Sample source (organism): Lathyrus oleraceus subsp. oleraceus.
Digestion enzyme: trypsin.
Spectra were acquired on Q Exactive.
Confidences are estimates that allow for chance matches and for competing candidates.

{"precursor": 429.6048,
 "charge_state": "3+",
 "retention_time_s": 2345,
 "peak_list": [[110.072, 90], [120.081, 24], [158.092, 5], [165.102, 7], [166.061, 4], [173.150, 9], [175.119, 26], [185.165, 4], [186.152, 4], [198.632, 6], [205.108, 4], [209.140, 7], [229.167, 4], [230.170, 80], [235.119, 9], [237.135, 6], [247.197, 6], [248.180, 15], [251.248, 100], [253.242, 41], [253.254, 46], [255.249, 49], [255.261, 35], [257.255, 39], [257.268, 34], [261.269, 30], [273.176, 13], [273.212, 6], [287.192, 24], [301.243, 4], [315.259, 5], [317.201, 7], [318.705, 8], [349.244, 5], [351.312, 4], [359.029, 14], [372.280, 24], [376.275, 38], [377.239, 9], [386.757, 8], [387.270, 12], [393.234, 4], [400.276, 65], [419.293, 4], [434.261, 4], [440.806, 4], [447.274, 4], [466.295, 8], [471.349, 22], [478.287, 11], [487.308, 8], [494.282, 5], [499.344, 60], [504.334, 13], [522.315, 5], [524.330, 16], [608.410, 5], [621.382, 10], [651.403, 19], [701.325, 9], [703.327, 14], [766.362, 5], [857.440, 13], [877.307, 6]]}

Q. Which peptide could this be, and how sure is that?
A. [TMT6plex]-GLVHFQK[TMT6plex] [98%]

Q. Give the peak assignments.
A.
imm H 110.072
imm F 120.081
tag ion 230.170
b1+ 287.192
b4++ 318.705
a2+ 372.280
y1+ 376.275
b2+ 400.276
a3+ 471.349
y2-NH3+ 487.308
b3+ 499.344
y2+ 504.334
y3+ 651.403

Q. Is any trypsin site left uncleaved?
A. No missed cleavages.

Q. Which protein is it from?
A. Rhicadhesin receptor (GER1, Q9S8P4, Pisum sativum), residues 150 to 156 (shared; other genes: 2).

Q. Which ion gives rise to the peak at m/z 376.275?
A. The identity of the m/z 376.275 peak is y1+: the last residue (K), charge 1+.

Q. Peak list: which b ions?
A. b1, b2, b3 and b4.